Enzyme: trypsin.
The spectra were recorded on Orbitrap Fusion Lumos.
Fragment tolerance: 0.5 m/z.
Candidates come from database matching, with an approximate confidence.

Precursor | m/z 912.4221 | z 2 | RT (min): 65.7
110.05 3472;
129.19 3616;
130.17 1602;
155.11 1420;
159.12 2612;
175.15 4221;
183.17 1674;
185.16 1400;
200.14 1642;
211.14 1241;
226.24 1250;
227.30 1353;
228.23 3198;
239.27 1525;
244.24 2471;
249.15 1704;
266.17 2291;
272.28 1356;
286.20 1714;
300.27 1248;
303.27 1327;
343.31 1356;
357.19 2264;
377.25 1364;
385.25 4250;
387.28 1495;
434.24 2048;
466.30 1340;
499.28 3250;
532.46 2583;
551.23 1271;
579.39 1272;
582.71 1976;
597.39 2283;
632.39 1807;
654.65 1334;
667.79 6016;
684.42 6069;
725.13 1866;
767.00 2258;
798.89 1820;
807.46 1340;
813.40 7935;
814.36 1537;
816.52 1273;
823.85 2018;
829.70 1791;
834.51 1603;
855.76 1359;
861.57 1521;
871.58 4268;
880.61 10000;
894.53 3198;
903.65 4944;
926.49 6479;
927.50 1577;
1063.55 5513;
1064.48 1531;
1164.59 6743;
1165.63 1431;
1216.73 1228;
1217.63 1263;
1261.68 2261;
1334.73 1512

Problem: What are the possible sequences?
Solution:
1. LNM(+15.99)DGLTHIESYMQR (confidence 99%)

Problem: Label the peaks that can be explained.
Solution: Imm-H 110.05; y1 175.15; a2 200.14; b2-NH3 211.14; b2 228.23; y2-NH3 286.20; y2 303.27; b3-H2O 357.19; y3 434.24; y8++ 532.46; y4-H2O 579.39; y4 597.39; a6 632.39; y11++ 667.79; y5 684.42; y13++ 798.89; y6 813.40; y6 isotope 814.36; precursor-H2O++ 903.65; y7 926.49; y7 isotope 927.50; y8 1063.55; y8 isotope 1064.48; y9 1164.59; y9 isotope 1165.63; y11 1334.73